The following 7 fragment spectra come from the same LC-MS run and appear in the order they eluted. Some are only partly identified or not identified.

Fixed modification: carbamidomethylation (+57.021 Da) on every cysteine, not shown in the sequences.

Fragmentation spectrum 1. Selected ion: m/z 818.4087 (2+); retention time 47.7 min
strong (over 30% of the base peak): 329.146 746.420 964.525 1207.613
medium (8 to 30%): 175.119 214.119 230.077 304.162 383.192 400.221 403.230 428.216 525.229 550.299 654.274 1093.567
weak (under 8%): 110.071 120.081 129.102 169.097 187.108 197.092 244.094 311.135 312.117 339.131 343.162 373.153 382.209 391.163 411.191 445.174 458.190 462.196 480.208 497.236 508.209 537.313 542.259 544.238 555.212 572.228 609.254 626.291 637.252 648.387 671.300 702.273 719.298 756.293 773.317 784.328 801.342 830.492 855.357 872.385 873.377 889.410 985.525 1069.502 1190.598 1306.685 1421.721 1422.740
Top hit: VNDVNEFAPVFVER via the M+1 peak [strong, 90%]
Explained intensity: 87%
Peak assignments: {"120.081": "immonium F", "169.097": "internal AP", "175.119": "y(1)", "197.092": "b(2)-NH3", "214.119": "b(2)", "230.077": "internal ND", "244.094": "internal NE", "304.162": "y(2)", "311.135": "b(3)-H2O", "312.117": "b(3)-NH3", "329.146": "b(3)", "343.162": "internal VNE", "373.153": "internal NEF-H2O", "391.163": "internal NEF", "400.221": "a(4)", "403.230": "y(3)", "411.191": "b(4)-NH3", "428.216": "b(4)", "458.190": "internal DVNE", "462.196": "internal NEFA", "525.229": "b(5)-NH3", "542.259": "b(5)", "550.299": "y(4)", "654.274": "b(6)-NH3", "671.300": "b(6)", "746.420": "y(6)", "801.342": "b(7)-NH3", "872.385": "b(8)-NH3", "889.410": "b(8)", "964.525": "y(8)", "1093.567": "y(9)", "1190.598": "y(10)-NH3", "1207.613": "y(10)", "1306.685": "y(11)", "1421.721": "y(12)"}

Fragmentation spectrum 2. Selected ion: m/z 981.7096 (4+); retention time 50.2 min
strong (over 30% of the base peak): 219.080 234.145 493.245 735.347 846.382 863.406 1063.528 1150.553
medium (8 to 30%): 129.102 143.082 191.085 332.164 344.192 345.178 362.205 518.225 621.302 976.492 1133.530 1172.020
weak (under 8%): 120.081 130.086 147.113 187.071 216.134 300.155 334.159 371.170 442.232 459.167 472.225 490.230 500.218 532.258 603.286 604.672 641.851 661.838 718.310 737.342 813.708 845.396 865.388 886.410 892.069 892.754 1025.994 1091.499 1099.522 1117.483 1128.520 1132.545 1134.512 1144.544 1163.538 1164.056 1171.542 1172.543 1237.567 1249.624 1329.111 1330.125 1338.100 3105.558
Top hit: SMIGEPTNFVHTAHVGSGDLFSGMNSVSSIQNQMQSK via the M+1 peak [moderate, 65%]; SMIGEPTNFVHTAHVGSGDLFSGMN[Deamidated]SVSSIQNQMQSK [very weak, 20%]
Peak assignments for the leading candidate: {"120.081": "immonium F", "129.102": "y(1)-H2O", "130.086": "y(1)-NH3", "147.113": "y(1)", "187.071": "internal GE", "191.085": "a(2)", "216.134": "y(2)-H2O", "219.080": "b(2)", "234.145": "y(2)", "300.155": "internal IGE", "332.164": "b(3)", "344.192": "y(3)-H2O", "345.178": "y(3)-NH3", "362.205": "y(3)", "371.170": "b(4)-H2O", "490.230": "a(5)", "493.245": "y(4)", "500.218": "b(5)-H2O", "518.225": "b(5)", "532.258": "y(9)²⁺", "603.286": "y(5)-H2O", "621.302": "y(5)", "735.347": "y(6)", "845.396": "y(7)-H2O", "846.382": "y(7)-NH3", "863.406": "y(7)", "892.069": "b(26)³⁺", "976.492": "y(8)", "1025.994": "b(20)²⁺", "1063.528": "y(9)", "1099.522": "b(21)²⁺", "1132.545": "y(10)-H2O", "1133.530": "y(10)-NH3", "1134.512": "b(22)-NH3²⁺", "1150.553": "y(10)", "1171.542": "b(23)²⁺", "1249.624": "y(11)"}

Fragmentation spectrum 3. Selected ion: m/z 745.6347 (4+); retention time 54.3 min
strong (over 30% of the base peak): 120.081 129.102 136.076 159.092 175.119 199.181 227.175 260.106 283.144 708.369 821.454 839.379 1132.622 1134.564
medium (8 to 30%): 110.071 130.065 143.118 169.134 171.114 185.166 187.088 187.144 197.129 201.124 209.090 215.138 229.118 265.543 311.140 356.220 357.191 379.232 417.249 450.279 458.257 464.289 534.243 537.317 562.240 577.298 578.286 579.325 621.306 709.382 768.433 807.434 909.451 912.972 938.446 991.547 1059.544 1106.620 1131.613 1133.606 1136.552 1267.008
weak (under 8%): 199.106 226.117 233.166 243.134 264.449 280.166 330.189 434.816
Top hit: FYNHPLHFVFNDTKLDAVLEEFKR [strong, 90%]
Explained intensity: 34%
Peak assignments: {"110.071": "immonium H", "120.081": "immonium F", "136.076": "immonium Y", "175.119": "y(1)", "283.144": "a(2)", "311.140": "b(2)", "450.279": "y(3)", "534.243": "a(4)", "562.240": "b(4)", "578.286": "b(9)²⁺", "579.325": "y(4)", "708.369": "y(5)", "821.454": "y(6)", "909.451": "b(7)", "912.972": "y(15)²⁺", "991.547": "y(8)"}

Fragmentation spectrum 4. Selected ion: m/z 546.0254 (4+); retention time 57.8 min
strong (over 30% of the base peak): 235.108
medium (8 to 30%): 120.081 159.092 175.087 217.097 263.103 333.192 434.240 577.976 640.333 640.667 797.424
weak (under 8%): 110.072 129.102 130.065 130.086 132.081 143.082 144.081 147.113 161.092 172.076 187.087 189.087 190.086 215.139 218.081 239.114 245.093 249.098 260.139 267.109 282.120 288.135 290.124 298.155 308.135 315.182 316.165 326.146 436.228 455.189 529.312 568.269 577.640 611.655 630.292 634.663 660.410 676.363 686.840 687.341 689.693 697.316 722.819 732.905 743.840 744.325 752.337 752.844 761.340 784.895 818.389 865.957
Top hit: DFSTHEIFRMEQLLTWK [very strong, 99%]
Explained intensity: 81%
Peak assignments: {"110.072": "immonium H", "120.081": "immonium F", "129.102": "y(1)-H2O", "130.086": "y(1)-NH3", "147.113": "y(1)", "159.092": "immonium W", "161.092": "internal ST-CO", "189.087": "internal ST", "215.139": "internal LT", "235.108": "a(2)", "239.114": "internal TH", "245.093": "b(2)-H2O", "249.098": "internal HE-H2O", "260.139": "internal TW-CO", "263.103": "b(2)", "267.109": "internal HE", "288.135": "internal TW", "308.135": "internal STH-H2O", "315.182": "y(2)-H2O", "316.165": "y(2)-NH3", "326.146": "internal STH", "333.192": "y(2)", "434.240": "y(3)", "455.189": "internal STHE", "529.312": "y(4)-H2O", "577.640": "y(13)³⁺", "577.976": "y(13)³⁺ 13C", "640.333": "y(15)³⁺", "640.667": "y(15)³⁺ 13C", "660.410": "y(5)", "676.363": "y(10)²⁺", "697.316": "b(11)²⁺", "732.905": "y(11)²⁺", "752.337": "b(12)-H2O²⁺", "752.844": "b(12)-H2O²⁺ 13C", "761.340": "b(12)²⁺", "797.424": "y(12)²⁺", "865.957": "y(13)²⁺"}

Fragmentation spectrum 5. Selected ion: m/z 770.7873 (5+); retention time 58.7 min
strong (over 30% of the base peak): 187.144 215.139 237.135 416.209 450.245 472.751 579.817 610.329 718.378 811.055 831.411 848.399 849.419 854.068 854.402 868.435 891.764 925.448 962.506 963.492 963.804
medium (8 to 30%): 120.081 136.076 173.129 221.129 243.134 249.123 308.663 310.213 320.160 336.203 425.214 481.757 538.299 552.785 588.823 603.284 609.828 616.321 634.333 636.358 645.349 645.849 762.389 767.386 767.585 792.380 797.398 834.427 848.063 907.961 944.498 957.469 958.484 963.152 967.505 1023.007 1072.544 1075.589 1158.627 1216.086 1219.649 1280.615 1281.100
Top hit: VHVNPSQSLLTLEGDDVETFNHALQHVAYMNTLR via the M+1 peak [strong, 90%]
Explained intensity: 73%
Peak assignments: {"120.081": "immonium F", "136.076": "immonium Y", "187.144": "internal LT-CO", "215.139": "internal LT", "221.129": "internal TF-CO", "237.135": "b(2)", "243.134": "internal LE", "249.123": "internal TF", "308.663": "b(6)-H2O²⁺", "336.203": "b(3)", "416.209": "b(8)-H2O²⁺", "425.214": "b(8)²⁺", "450.245": "b(4)", "472.751": "b(9)-H2O²⁺", "481.757": "b(9)²⁺", "538.299": "b(10)²⁺", "552.785": "y(9)²⁺", "579.817": "b(11)-H2O²⁺", "588.823": "b(11)²⁺", "616.321": "b(6)-H2O", "634.333": "b(6)", "636.358": "b(12)-H2O²⁺", "762.389": "b(7)", "797.398": "y(6)", "811.055": "y(21)³⁺", "831.411": "b(8)-H2O", "834.427": "y(14)²⁺", "849.419": "b(8)", "854.068": "y(22)³⁺", "854.402": "y(22)³⁺ 13C", "868.435": "y(7)", "891.764": "y(23)³⁺", "907.961": "y(15)²⁺", "925.448": "y(24)³⁺", "944.498": "b(9)-H2O", "958.484": "y(16)²⁺", "962.506": "b(9)", "967.505": "y(8)", "1023.007": "y(17)²⁺", "1072.544": "y(18)²⁺", "1075.589": "b(10)", "1158.627": "b(11)-H2O", "1216.086": "y(21)²⁺"}

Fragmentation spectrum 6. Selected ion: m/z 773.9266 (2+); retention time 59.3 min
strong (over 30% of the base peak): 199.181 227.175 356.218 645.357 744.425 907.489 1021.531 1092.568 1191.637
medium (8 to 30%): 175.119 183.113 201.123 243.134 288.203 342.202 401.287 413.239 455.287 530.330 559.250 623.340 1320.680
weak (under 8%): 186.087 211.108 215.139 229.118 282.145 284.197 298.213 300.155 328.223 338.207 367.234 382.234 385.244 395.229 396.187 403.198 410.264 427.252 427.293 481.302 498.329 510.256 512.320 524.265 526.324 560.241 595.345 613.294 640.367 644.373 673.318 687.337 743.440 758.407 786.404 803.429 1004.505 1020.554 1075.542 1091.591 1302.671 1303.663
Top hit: LLEVANYVDQ[Deamidated]LLR [very strong, 99%]
Explained intensity: 90%
Peak assignments: {"175.119": "y(1)", "186.087": "internal AN", "199.181": "a(2)", "201.123": "internal EV-CO", "211.108": "internal EV-H2O", "215.139": "internal LE-CO", "227.175": "b(2)", "229.118": "internal EV", "243.134": "internal LE", "282.145": "internal EVA-H2O", "288.203": "y(2)", "300.155": "internal EVA", "328.223": "a(3)", "338.207": "b(3)-H2O", "342.202": "internal LEV", "356.218": "b(3)", "401.287": "y(3)", "413.239": "internal LEVA", "427.293": "a(4)", "455.287": "b(4)", "498.329": "a(5)", "512.320": "y(4)-H2O", "526.324": "b(5)", "530.330": "y(4)", "623.340": "b(6)-NH3", "640.367": "b(6)", "645.357": "y(5)", "744.425": "y(6)", "786.404": "b(7)-NH3", "803.429": "b(7)", "907.489": "y(7)", "1004.505": "y(8)-NH3", "1021.531": "y(8)", "1075.542": "y(9)-NH3", "1092.568": "y(9)", "1191.637": "y(10)", "1302.671": "y(11)-H2O", "1303.663": "y(11)-NH3", "1320.680": "y(11)"}

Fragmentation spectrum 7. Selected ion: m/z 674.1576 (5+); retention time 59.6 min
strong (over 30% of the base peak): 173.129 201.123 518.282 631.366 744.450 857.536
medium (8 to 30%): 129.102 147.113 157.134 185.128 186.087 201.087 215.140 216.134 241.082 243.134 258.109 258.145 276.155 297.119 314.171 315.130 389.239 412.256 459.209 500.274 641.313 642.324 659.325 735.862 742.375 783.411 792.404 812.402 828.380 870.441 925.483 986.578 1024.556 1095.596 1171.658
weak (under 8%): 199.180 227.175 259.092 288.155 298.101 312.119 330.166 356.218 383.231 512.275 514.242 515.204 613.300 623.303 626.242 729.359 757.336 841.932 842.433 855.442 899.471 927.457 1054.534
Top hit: TVSLEEPVSKPDMGLVALEAEGQELLLELEK [very strong, 99%]
Explained intensity: 86%
Peak assignments: {"129.102": "y(1)-H2O", "147.113": "y(1)", "157.134": "internal AL-CO", "173.129": "a(2)", "185.128": "internal AL", "186.087": "internal GQ", "199.180": "internal LL-CO", "201.087": "internal EA", "201.123": "b(2)", "215.140": "internal LE-CO", "216.134": "internal SK", "227.175": "internal LL", "241.082": "internal EE-H2O", "243.134": "internal LE", "258.109": "internal QE", "258.145": "y(2)-H2O", "259.092": "internal EE", "276.155": "y(2)", "288.155": "b(3)", "297.119": "internal EGQ-H2O", "314.171": "internal ALE", "315.130": "internal EGQ", "330.166": "internal SLE", "356.218": "internal ELL", "383.231": "b(4)-H2O", "389.239": "y(3)", "412.256": "internal PVSK", "459.209": "internal SLEE", "500.274": "y(4)-H2O", "512.275": "b(5)-H2O", "518.282": "y(4)", "613.300": "internal PDMGLV", "631.366": "y(5)", "641.313": "b(6)-H2O", "659.325": "b(6)", "735.862": "b(14)²⁺", "742.375": "y(13)-NH3²⁺", "744.450": "y(6)", "792.404": "b(15)²⁺", "841.932": "b(16)²⁺", "842.433": "b(16)²⁺ 13C", "855.442": "b(8)", "857.536": "y(7)", "925.483": "b(18)-NH3²⁺", "986.578": "y(8)", "1171.658": "y(10)"}

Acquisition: The biological source of the sample is Homo sapiens. Digestion of the proteins employed trypsin. Fragmentation mode: HCD.